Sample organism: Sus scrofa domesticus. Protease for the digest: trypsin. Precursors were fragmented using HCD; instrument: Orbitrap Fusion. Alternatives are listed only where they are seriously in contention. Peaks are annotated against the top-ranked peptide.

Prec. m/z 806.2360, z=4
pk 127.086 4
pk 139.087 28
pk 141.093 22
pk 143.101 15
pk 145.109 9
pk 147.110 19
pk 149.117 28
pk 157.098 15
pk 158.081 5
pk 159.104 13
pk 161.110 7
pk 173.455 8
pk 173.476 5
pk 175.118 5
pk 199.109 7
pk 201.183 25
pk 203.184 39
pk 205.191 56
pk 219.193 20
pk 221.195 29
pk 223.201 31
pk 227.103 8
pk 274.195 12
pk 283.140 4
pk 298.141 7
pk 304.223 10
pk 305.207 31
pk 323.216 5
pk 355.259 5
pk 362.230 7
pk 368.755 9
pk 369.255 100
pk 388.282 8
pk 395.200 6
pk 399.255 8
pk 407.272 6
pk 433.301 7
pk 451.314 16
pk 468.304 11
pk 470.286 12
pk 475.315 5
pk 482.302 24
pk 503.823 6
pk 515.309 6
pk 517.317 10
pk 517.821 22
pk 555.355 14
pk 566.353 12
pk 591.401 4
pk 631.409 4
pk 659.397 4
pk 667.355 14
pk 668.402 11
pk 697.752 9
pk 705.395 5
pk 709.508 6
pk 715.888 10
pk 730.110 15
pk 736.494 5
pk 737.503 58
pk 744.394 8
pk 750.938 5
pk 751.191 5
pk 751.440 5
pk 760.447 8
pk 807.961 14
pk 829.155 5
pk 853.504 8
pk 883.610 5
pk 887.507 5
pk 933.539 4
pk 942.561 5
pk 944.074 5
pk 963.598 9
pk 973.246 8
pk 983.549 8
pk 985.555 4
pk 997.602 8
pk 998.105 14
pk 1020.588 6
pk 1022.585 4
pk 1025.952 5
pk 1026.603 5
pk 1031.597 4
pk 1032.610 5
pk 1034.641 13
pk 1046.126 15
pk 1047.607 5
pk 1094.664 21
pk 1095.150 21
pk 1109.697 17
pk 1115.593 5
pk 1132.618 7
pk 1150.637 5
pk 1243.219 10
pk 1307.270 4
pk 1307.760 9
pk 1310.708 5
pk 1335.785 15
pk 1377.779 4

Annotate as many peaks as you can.
369.255,b1++
737.503,b1
305.207,cleaved tag
482.302,b3++
517.821,b4++
1094.664,y11++
1109.697,y4
451.314,y1
730.110,y11+++
1335.785,y6
1046.126,y10++
555.355,y4++
998.105,y9++ 13C
1034.641,b4
566.353,b5++
668.402,y6++
1243.219,y14++
697.752,y10+++
963.598,b3
1307.760,b7-H2O
997.602,y9++
853.504,internal-PPPK(+304.21)E
433.301,y1-H2O
709.508,a1
883.610,y2
944.074,b9++
829.155,y14+++
659.397,y6-H2O++
1377.779,b14-NH3++

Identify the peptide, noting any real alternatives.
#1 (+304.21)-K(+304.21)PEAPPPK(+304.21)EPEPEK(+304.21)K(+304.21) 0.99

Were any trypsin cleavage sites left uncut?
The peptide has 2, after K8 and K14.

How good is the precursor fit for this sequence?
Error in ppm: -8.2 (calculated m/z 806.2426).